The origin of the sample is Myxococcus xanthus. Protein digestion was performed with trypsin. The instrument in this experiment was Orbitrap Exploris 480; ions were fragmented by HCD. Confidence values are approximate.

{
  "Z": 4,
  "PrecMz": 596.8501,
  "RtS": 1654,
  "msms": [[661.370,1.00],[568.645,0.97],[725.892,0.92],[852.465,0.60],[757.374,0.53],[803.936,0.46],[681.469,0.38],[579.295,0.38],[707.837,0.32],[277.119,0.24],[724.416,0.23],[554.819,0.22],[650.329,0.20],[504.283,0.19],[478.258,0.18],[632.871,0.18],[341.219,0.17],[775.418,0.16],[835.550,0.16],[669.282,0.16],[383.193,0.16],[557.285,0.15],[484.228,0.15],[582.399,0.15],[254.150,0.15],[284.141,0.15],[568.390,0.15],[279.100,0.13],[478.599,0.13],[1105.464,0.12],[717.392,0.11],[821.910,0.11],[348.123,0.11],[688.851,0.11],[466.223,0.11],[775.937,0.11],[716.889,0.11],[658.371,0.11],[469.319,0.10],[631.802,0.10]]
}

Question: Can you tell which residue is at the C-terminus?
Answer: Arginine (R)

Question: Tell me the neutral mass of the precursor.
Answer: In daltons, 2383.371, from (m/z − 1.00728) × 4.

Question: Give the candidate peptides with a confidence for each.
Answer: LKNLLVPGVEGGVTVHIPTRER (confidence 99%)

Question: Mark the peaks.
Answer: VPG internal (254.15), NLL internal (341.22), PGVE internal (383.19), b4 (469.32), y8^2 (504.28), y9^2 (554.82), y16^3 (568.65), b5 (582.40), y11^2 (632.87), y5 (658.37), y12^2 (661.37), b6 (681.47), y13-H2O^2 (716.89), y13-NH3^2 (717.39), y13^2 (725.89), y14^2 (775.42), y15^2 (803.94), b8 (835.55), y16^2 (852.47)